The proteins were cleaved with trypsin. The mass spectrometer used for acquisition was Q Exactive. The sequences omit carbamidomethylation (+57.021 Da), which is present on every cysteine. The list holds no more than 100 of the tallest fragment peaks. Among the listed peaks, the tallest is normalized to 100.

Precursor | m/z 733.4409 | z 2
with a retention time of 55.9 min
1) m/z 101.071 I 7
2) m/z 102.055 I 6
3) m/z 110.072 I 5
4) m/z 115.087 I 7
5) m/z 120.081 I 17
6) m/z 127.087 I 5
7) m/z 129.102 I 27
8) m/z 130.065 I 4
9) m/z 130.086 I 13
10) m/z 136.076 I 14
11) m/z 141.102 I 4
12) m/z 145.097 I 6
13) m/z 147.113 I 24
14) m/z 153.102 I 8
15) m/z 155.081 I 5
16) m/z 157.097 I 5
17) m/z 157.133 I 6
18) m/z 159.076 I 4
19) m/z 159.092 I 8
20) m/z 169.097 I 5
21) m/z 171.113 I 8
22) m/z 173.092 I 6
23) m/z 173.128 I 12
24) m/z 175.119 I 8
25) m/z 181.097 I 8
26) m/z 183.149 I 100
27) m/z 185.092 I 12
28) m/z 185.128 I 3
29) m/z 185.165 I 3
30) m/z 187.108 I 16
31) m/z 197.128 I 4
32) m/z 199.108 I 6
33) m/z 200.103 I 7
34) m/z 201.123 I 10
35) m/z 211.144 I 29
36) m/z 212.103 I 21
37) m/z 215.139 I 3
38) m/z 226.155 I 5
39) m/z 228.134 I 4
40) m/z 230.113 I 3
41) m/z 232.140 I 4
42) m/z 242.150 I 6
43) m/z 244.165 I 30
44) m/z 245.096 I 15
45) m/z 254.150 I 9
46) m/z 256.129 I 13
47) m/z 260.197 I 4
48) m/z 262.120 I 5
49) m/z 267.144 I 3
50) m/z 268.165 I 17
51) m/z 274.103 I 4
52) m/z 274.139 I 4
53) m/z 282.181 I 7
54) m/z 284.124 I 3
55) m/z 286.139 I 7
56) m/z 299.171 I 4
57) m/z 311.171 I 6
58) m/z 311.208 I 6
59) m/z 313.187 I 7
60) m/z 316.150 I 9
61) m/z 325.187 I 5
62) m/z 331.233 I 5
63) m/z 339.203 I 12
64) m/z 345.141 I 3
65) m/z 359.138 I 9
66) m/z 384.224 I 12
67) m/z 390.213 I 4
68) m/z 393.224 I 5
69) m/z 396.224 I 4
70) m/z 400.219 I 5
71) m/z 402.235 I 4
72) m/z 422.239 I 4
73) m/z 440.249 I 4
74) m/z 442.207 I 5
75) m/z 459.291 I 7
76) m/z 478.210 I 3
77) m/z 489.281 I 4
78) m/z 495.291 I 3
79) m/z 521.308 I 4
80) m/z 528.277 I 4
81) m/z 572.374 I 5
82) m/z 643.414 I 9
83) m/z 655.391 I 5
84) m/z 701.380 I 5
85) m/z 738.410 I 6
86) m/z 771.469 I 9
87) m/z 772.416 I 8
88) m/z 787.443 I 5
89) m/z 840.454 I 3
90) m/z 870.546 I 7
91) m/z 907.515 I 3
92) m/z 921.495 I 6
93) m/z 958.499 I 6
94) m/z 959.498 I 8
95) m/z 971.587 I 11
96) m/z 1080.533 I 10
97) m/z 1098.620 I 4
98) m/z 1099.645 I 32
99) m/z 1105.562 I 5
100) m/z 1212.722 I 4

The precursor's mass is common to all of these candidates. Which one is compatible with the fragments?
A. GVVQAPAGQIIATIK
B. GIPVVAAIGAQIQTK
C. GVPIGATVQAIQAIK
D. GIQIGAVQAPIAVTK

C
b and y ions matched in the spectrum: 5 for A, 4 for B, 15 for C and 3 for D.

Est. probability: 99%
Fragment assignments:
- 101.07: Imm-Q
- 129.10: a2
- 130.09: y1-NH3
- 147.11: y1
- 157.10: b2
- 212.10: internal-GAT-H2O
- 226.16: a3
- 230.11: internal-GAT
- 242.15: internal-IGA
- 254.15: b3
- 260.20: y2
- 268.17: internal-PIG
- 299.17: internal-VQA
- 313.19: internal-QAI
- 331.23: y3
- 339.20: internal-PIGA
- 384.22: internal-AIQA
- 400.22: internal-ATVQ
- 440.25: internal-PIGAT
- 459.29: y4
- 495.29: b6
- 572.37: y5
- 643.41: y6
- 655.39: y13++
- 771.47: y7
- 870.55: y8
- 971.59: y9
- 1099.65: y11
- 1212.72: y12